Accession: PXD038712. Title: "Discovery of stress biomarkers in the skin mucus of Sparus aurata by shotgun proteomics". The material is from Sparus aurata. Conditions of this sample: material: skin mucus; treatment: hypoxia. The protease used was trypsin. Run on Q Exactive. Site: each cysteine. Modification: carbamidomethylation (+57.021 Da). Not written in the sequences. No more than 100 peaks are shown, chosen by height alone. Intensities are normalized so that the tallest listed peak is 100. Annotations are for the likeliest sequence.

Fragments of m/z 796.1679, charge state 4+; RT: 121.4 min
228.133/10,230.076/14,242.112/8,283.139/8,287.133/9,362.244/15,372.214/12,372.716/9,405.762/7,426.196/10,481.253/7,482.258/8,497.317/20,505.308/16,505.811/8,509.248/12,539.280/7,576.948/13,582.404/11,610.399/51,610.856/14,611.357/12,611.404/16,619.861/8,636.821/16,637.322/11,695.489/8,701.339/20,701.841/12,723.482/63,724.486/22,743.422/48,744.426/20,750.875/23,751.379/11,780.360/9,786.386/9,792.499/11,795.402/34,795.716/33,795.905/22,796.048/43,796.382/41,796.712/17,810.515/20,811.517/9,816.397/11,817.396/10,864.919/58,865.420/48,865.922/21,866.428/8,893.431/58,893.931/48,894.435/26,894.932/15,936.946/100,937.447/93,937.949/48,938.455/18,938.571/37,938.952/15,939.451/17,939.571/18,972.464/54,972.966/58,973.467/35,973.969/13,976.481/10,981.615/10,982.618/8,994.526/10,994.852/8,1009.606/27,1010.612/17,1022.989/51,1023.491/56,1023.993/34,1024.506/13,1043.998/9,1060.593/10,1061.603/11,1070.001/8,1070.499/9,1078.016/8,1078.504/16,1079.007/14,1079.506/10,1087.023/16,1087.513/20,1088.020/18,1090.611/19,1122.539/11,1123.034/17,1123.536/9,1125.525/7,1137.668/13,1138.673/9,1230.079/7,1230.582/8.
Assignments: 743.422 -> y7 | 372.214 -> y7²⁺ | 636.821 -> y12²⁺ | 701.339 -> y13²⁺ | 750.875 -> y14²⁺ | 816.397 -> y15²⁺ | 864.919 -> y16²⁺ | 576.948 -> y16³⁺ | 893.431 -> y17²⁺ | 936.946 -> y18²⁺ | 972.464 -> y19²⁺ | 1022.989 -> y20²⁺ | 1087.023 -> y21²⁺ | 1122.539 -> y22²⁺ | 1230.079 -> y24²⁺ | 497.317 -> b4 | 610.399 -> b5 | 723.482 -> b6 | 362.244 -> b6²⁺ | 810.515 -> b7 | 405.762 -> b7²⁺ | 938.571 -> b8 | 1009.606 -> b9 | 505.308 -> b9²⁺ | 1137.668 -> b10 | 619.861 -> b11²⁺ | 1078.016 -> y21-H2O²⁺ | 1078.504 -> y21-NH3²⁺ | 792.499 -> b7-H2O | 610.856 -> b11-H2O²⁺ | 582.404 -> a5 | 695.489 -> a6 | 981.615 -> a9 | 228.133 -> LN internal | 242.112 -> SGP internal | 287.133 -> SQA internal | 372.716 -> y7²⁺ M+1 | 505.811 -> b9²⁺ M+1 | 611.357 -> b11-H2O²⁺ M+1 | 611.404 -> b5 M+1 | 637.322 -> y12²⁺ M+1 | 701.841 -> y13²⁺ M+1 | 724.486 -> b6 M+1 | 744.426 -> y7 M+1 | 751.379 -> y14²⁺ M+1 | 811.517 -> b7 M+1 | 865.420 -> y16²⁺ M+1 | 865.922 -> y16²⁺ M+2 | 866.428 -> y16²⁺ M+3 | 893.931 -> y17²⁺ M+1 | 894.435 -> y17²⁺ M+2 | 894.932 -> y17²⁺ M+3 | 937.447 -> y18²⁺ M+1 | 937.949 -> y18²⁺ M+2 | 938.455 -> y18²⁺ M+3 | 939.571 -> b8 M+1 | 972.966 -> y19²⁺ M+1 | 973.467 -> y19²⁺ M+2 | 973.969 -> y19²⁺ M+3 | 982.618 -> a9 M+1 | 1010.612 -> b9 M+1 | 1023.491 -> y20²⁺ M+1 | 1023.993 -> y20²⁺ M+2 | 1079.007 -> y21-NH3²⁺ M+1 | 1079.506 -> y21-NH3²⁺ M+2 | 1123.034 -> y22²⁺ M+1 | 1123.536 -> y22²⁺ M+2 | 1138.673 -> b10 M+1 | 1230.582 -> y24²⁺ M+1
Proposed peptide: RLLNLLSQAQTASGPMVEQASQDGRGQAVR
Estimated confidence: 99%
Other candidates: none
Modified residues: none
Molecular formula: C131H225N45O45S
Mass error: +0.1 ppm
Matched intensity: 78%
Cleavages seen: 16 of 29
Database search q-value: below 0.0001
Protein's organism: Sparus aurata